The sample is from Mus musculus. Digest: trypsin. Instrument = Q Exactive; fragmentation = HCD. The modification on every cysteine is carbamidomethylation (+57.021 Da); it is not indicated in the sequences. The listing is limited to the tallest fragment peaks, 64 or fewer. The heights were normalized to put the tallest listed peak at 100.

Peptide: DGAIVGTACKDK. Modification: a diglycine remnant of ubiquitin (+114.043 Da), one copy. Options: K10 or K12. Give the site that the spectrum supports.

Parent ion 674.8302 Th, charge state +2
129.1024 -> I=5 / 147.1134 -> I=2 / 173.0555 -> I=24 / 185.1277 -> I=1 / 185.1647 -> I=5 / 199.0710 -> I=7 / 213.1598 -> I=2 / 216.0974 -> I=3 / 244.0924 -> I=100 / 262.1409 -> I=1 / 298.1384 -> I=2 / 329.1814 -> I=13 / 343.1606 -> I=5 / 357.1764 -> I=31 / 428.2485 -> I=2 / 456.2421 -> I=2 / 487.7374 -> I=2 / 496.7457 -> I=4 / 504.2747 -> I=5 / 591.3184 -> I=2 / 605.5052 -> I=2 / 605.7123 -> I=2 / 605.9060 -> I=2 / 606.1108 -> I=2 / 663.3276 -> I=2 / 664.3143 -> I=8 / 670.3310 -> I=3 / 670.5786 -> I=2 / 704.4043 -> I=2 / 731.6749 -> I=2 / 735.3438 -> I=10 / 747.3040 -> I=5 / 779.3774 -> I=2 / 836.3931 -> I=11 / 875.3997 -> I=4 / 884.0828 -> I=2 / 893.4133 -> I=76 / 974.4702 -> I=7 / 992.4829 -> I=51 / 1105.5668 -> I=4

The residue carrying it is K10: DGAIVGTACK[GG]DK. Judged by y1 at 147.1134 and y2 at 262.1409, the fit is to K10 and not to K12.

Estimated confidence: 99%
Peak annotations: {"244.0924": "b3", "893.4133": "y7", "992.4829": "y8", "357.1764": "b4", "173.0555": "b2", "329.1814": "a4", "836.3931": "y6", "735.3438": "y5", "664.3143": "y4", "974.4702": "y8-H2O", "185.1647": "internal-IV-CO", "504.2747": "y3", "129.1024": "y1-H2O", "875.3997": "y7-H2O", "1105.5668": "y9", "496.7457": "y8²⁺", "216.0974": "a3", "487.7374": "y8-H2O²⁺", "456.2421": "b5", "428.2485": "a5", "213.1598": "internal-IV", "147.1134": "y1", "262.1409": "y2", "185.1277": "internal-AI"}